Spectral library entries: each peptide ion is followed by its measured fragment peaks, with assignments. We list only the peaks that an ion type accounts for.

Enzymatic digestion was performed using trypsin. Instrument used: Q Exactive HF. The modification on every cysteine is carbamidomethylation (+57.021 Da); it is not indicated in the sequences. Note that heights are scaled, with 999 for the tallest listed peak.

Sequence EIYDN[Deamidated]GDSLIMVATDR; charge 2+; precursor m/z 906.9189
136.076(999) "imm Y"
173.128(112) "int SL-CO"
175.119(398) "y1"
201.123(120) "int SL"
215.139(938) "a2"
225.123(82) "b2-H2O"
243.133(323) "b2"
279.098(213) "int YD"
288.082(105) "int DN[Deamidated]G"
391.194(136) "y3"
403.107(82) "int DN[Deamidated]GD"
462.230(509) "y4"
561.298(269) "y5"
692.339(540) "y6"
805.424(388) "y7"
918.507(135) "y8"
1005.537(332) "y9"
1120.570(191) "y10"
1177.585(221) "y11"
1292.618(354) "y12"
1407.641(281) "y13"
1570.709(119) "y14"
Reliability: confident

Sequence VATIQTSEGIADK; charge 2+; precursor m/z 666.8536
101.071(582) "imm Q"
129.102(999) "y1-H2O"
130.086(474) "y1-NH3"
143.118(693) "a2"
147.113(752) "y1"
171.113(935) "b2"
242.149(382) "int GIA"
254.150(655) "b3-H2O"
272.160(592) "b3"
333.175(477) "y3"
820.399(679) "y8"
931.438(459) "y9-NH3"
Reliability: confident

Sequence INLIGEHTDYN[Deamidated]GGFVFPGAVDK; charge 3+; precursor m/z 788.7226
171.112(53) "int IG"
200.139(140) "a2"
211.108(122) "b2-NH3"
219.149(93) "int FV-CO"
226.118(224) "int PGA"
228.134(710) "b2"
247.143(53) "int FV"
262.142(155) "y2"
293.663(66) "y6++"
324.129(63) "int GEH"
325.186(175) "int PGAV"
341.218(219) "b3"
361.208(121) "y3"
432.246(78) "y4"
440.213(248) "int PGAVD"
489.268(130) "y5"
568.308(72) "y6-H2O"
586.319(999) "y6"
715.375(55) "y7-H2O"
733.387(544) "y7"
832.457(140) "y8"
993.506(51) "b9"
1093.564(74) "y11"
1208.601(71) "y12"
1385.631(68) "b13"
1532.707(48) "b14"
Reliability: confident

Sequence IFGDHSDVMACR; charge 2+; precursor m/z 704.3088
104.053(286) "imm M"
110.072(893) "imm H"
120.081(616) "imm F"
175.119(410) "y1"
233.164(482) "a2"
261.157(355) "b2"
318.122(158) "y2-NH3"
406.188(159) "y3"
479.205(230) "y8-H2O++"
488.211(466) "y8++"
537.226(259) "y4"
565.228(179) "y10-H2O++"
574.233(301) "y10++"
636.295(537) "y5"
638.763(264) "y11-H2O++"
647.767(575) "y11++"
751.321(457) "y6"
838.354(999) "y7"
975.409(420) "y8"
1147.461(372) "y10"
Reliability: confident

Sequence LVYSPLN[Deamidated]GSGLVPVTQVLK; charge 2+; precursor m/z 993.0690
147.113(136) "y1"
167.082(81) "int SP-H2O"
183.149(332) "int PL-CO"
185.092(84) "int SP"
185.165(413) "a2"
211.144(171) "int PL"
213.160(486) "b2"
228.134(109) "int QV"
230.114(100) "int TQ"
251.101(146) "int YS"
260.196(121) "y2"
280.165(102) "int SPL-H2O"
298.174(106) "int SPL"
326.171(90) "int PLN[Deamidated]"
329.182(112) "int VTQ"
376.224(112) "b3"
426.237(166) "int PVTQ"
525.304(270) "int PVTQV"
588.374(187) "y5"
761.945(118) "y15++"
762.453(121) "y15++ M+1"
784.492(999) "y7"
883.559(160) "y8"
1053.676(101) "y10"
1197.730(153) "y12"
1312.750(331) "y13"
1425.833(78) "y14"
1522.891(117) "y15"
Reliability: confident

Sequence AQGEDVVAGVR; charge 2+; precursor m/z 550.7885
84.045(280) "imm E-H2O"
101.071(292) "imm Q"
175.119(706) "y1"
183.076(619) "b2-NH3"
200.103(783) "b2"
240.096(158) "b3-NH3"
331.208(190) "y3"
402.243(262) "y4"
501.311(569) "y5"
600.382(226) "y6"
715.401(255) "y7"
901.471(999) "y9"
Reliability: confident